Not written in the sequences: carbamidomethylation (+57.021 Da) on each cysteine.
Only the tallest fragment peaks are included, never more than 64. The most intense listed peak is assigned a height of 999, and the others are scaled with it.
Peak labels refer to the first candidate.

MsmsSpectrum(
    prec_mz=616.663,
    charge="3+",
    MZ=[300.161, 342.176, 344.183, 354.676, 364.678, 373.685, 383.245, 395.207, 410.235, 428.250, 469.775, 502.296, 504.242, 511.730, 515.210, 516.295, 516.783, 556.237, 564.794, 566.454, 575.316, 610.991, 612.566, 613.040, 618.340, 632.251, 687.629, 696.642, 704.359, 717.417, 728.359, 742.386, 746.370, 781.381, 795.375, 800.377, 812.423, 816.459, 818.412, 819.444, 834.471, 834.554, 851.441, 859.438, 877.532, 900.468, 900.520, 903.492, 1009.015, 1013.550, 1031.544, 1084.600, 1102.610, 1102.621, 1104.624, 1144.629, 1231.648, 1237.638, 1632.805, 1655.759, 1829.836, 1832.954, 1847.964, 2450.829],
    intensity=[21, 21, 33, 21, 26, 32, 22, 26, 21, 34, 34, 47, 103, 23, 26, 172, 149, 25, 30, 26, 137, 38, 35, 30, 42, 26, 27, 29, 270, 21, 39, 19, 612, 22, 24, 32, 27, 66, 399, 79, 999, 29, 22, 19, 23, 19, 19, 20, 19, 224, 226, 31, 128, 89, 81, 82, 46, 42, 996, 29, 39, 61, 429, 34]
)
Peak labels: 300.16 -> y5-H2O++ | 342.18 -> int. LNN | 364.68 -> y6-H2O++ | 373.69 -> y6++ | 410.24 -> b4-H2O+ | 428.25 -> b4+ | 504.24 -> y4+ | 516.30 -> b8++ | 575.32 -> b5+ | 610.99 -> p-NH3+++ | 704.36 -> b6+ | 728.36 -> y6-H2O+ | 746.37 -> y6+ | 800.38 -> y7-NH3+ | 851.44 -> b14++ | 1013.55 -> b8-H2O+ | 1031.54 -> y8+ | 1084.60 -> b9-H2O+ | 1102.61 -> b9+ | 1144.63 -> y9+ | 1231.65 -> b10+ | 1847.96 -> p+
Peptide: KGEIFELK(+86.04)AELNNEK
Match confidence: 0.90
Modifications: hydroxyisobutyrylation on K8 | Chemical formula: C82H134N20O28 | Calculated mass: 1846.9676 Da | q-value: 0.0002 | Taxon: Mus musculus | Precursor neutral mass: 1846.967 Da | Residues whose order the peaks leave open: K1-I4, N12-E14

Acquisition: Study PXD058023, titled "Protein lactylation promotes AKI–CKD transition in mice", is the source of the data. The biological material was derived from Mus musculus. The sample: material: kidney. The proteins had been digested by trypsin. Which instrument? timsTOF Pro. The software merged each recognised isotope cluster into one peak at charge 1.